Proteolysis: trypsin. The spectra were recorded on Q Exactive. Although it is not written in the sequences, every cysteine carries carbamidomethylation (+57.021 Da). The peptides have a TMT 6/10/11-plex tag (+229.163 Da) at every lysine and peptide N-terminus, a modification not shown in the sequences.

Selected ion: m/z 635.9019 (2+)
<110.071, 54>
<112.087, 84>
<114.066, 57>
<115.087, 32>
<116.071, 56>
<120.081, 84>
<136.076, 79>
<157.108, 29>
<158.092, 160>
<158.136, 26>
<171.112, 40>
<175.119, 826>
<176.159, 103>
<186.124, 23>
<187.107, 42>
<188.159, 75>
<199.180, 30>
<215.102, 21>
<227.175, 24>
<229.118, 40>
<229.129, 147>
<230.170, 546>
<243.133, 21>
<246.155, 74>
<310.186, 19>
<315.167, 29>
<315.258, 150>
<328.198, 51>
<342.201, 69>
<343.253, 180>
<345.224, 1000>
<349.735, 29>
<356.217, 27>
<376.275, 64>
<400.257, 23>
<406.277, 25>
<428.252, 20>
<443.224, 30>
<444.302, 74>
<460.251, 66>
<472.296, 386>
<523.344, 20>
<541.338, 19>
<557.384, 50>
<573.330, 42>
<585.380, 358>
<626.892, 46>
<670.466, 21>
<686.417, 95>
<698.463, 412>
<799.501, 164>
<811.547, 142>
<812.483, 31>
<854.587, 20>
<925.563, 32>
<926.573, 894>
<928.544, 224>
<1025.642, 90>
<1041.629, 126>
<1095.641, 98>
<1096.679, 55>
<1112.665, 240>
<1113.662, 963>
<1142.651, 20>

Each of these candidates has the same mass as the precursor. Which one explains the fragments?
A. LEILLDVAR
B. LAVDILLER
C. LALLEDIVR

Selected: A, LEILLDVAR. The counts of b and y ions that match are 17 for A, 4 for B and 4 for C.

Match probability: 0.99
Assignments: 112.087 [imm(R-NH3)]; 157.108 [y1-H2O]; 158.092 [y1-NH3]; 171.112 [internal VA]; 175.119 [y1]; 187.107 [internal DV-CO]; 199.180 [internal IL-CO]; 215.102 [internal DV]; 227.175 [internal IL]; 229.118 [internal LD]; 229.129 [y2-NH3]; 230.170 [cleaved tag]; 243.133 [internal EI]; 246.155 [y2]; 315.258 [a1]; 328.198 [y3-NH3]; 342.201 [internal LLD]; 343.253 [b1]; 345.224 [y3]; 356.217 [internal EIL]; 400.257 [y7++]; 443.224 [y4-NH3]; 444.302 [a2]; 460.251 [y4]; 472.296 [b2]; 557.384 [a3]; 573.330 [y5]; 585.380 [b3]; 626.892 [precursor-H2O++]; 670.466 [a4]; 686.417 [y6]; 698.463 [b4]; 799.501 [y7]; 811.547 [b5]; 926.573 [b6]; 928.544 [y8]; 1025.642 [b7]; 1096.679 [b8]